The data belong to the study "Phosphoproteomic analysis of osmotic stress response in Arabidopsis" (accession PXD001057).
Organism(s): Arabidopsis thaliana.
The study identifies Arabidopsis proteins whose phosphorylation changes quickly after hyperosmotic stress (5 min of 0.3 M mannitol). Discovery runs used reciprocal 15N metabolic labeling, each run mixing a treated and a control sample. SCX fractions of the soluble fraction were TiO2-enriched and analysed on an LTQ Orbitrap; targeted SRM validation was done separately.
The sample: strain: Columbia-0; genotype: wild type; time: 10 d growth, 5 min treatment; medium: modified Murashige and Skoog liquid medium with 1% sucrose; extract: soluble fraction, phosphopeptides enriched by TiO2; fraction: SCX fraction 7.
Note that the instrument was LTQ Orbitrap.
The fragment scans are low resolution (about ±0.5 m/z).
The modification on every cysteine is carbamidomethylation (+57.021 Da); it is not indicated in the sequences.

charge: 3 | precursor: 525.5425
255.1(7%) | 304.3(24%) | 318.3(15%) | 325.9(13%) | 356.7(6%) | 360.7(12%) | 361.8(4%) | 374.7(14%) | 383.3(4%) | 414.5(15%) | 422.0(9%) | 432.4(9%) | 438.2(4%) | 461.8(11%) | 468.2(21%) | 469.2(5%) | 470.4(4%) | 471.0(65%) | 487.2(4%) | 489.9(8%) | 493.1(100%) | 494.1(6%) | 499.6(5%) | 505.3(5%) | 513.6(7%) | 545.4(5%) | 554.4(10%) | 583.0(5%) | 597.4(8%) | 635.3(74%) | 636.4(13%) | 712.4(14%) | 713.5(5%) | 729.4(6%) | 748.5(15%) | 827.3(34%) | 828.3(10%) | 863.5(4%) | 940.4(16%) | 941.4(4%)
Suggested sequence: DRS[Phospho]PVLDDEGS[Phospho]PK - 99%
Bond coverage: 6 of 12
Species: Arabidopsis thaliana
Explained peaks:
mz,ion
468.2,y4
597.4,y5
712.4,y6
356.7,y6++
827.3,y7
414.5,y7++
940.4,y8
471.0,y8++
635.3,b5
318.3,b5++
748.5,b6
374.7,b6++
863.5,b7
432.4,b7++
489.9,b8++
554.4,b9++
583.0,b10++
729.4,y7-H3PO4
422.0,y8-H3PO4++
461.8,y8-H2O++
255.1,b2-NH3
438.2,b4-H3PO4
325.9,b6-H3PO4++
383.3,b7-H3PO4++
505.3,b9-H3PO4++
545.4,b9-H2O++
493.1,precursor-H3PO4+++
469.2,y4 iso1
636.4,b5 iso1
713.5,y6 iso1
828.3,y7 iso1